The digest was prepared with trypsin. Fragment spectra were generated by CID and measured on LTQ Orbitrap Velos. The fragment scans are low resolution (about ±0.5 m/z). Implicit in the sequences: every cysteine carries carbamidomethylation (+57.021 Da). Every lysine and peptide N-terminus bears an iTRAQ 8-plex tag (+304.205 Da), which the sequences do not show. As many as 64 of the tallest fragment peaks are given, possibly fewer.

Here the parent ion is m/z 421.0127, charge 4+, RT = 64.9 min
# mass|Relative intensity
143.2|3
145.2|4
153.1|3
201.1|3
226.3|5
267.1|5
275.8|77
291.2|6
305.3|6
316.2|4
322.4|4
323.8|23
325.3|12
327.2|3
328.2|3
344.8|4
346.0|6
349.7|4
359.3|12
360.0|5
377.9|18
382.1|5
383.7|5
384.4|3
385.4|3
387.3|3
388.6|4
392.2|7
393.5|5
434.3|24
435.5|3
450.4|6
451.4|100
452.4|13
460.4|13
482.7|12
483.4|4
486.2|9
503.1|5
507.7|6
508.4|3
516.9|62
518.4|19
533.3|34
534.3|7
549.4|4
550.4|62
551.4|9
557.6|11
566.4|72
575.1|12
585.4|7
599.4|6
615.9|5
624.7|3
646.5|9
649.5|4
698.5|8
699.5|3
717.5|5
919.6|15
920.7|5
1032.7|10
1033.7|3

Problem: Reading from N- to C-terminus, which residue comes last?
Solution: K, that is, lysine.

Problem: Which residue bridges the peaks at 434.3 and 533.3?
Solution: The interval measures 99.0 and matches valine (V), residue mass 99.1.

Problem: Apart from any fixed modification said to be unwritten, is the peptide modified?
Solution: Negative.

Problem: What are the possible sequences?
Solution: EVLASDLVVK
Estimated confidence: 0.99

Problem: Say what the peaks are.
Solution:
226.3  y1^2
275.8  y2^2
323.8  b3^2
325.3  y3^2
359.3  b4^2
434.3  b1
435.5  b1 13C
451.4  y1
452.4  y1 13C
460.4  b6^2
482.7  y6^2
516.9  b7^2
518.4  y7^2
533.3  b2
534.3  b2 13C
550.4  y2
551.4  y2 13C
557.6  b8-H2O^2
566.4  b8^2
575.1  y8^2
646.5  b3
649.5  y3
717.5  b4
919.6  b6
920.7  b6 13C
1032.7  b7
1033.7  b7 13C

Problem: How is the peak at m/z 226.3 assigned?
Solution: m/z 226.3 is identified as y1^2, representing the last residue (K), charge 2+.

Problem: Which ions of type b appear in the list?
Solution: b1, b2, b3, b4, b6, b7 and b8.

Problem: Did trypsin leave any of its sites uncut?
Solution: No.